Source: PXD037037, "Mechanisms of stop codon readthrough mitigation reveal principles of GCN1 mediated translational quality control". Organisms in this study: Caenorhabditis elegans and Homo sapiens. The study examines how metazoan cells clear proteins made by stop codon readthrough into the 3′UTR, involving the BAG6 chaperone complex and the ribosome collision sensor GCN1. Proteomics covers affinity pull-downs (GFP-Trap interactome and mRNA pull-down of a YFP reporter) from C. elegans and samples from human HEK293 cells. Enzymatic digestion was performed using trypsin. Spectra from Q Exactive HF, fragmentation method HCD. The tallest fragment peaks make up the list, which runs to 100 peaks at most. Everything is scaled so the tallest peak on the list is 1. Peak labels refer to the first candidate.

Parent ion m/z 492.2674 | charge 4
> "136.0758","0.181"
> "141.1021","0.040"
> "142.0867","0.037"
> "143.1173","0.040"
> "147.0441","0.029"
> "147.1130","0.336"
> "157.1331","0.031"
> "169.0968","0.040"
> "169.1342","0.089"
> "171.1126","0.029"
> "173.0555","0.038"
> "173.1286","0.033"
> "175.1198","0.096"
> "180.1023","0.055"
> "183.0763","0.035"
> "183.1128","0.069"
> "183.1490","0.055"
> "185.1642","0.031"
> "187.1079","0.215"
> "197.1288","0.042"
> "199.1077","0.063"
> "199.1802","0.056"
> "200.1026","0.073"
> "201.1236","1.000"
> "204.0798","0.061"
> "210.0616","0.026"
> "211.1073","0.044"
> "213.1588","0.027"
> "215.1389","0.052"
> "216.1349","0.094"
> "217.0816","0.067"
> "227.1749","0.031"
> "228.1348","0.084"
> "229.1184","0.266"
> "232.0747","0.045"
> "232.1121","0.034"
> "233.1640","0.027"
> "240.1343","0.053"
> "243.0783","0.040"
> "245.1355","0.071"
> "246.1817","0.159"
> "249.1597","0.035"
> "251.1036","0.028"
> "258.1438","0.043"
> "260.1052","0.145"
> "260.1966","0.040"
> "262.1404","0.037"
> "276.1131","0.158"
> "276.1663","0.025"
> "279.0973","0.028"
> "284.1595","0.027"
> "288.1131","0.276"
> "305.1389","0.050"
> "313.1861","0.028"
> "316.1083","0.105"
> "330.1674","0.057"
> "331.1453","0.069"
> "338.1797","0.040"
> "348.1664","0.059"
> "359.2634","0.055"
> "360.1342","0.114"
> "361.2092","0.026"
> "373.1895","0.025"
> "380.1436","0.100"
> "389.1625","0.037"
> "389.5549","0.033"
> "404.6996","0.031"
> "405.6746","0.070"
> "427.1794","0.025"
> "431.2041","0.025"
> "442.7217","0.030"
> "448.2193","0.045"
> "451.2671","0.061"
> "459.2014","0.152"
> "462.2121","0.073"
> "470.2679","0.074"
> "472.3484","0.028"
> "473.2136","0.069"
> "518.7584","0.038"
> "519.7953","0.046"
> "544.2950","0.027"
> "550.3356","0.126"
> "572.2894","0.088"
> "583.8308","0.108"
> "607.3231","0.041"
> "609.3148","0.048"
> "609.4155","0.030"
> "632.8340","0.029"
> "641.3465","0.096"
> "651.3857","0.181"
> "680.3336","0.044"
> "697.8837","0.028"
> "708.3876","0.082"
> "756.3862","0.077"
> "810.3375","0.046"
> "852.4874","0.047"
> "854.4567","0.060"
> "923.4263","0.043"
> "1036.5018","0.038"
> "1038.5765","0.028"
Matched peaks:
mz,ion
147.1130,y1
232.1121,a2
246.1817,y2
260.1052,b2
313.1861,internal AQL
331.1453,b3
359.2634,y3
360.1342,internal C[Carbamidomethyl]AQ
361.2092,y6-17^2
389.5549,y10^3
431.2041,a4
459.2014,b4
472.3484,y4
473.2136,internal C[Carbamidomethyl]AQL
519.7953,y8^2
572.2894,b5
583.8308,y10^2
607.3231,b16^3
609.4155,y5
632.8340,y11-17^2
641.3465,y11^2
697.8837,y12^2
852.4874,y7
1038.5765,y8
Leading candidate: VC[Carbamidomethyl]AQLIDGAK[Carboxymethyl]NEHLIVK (75%)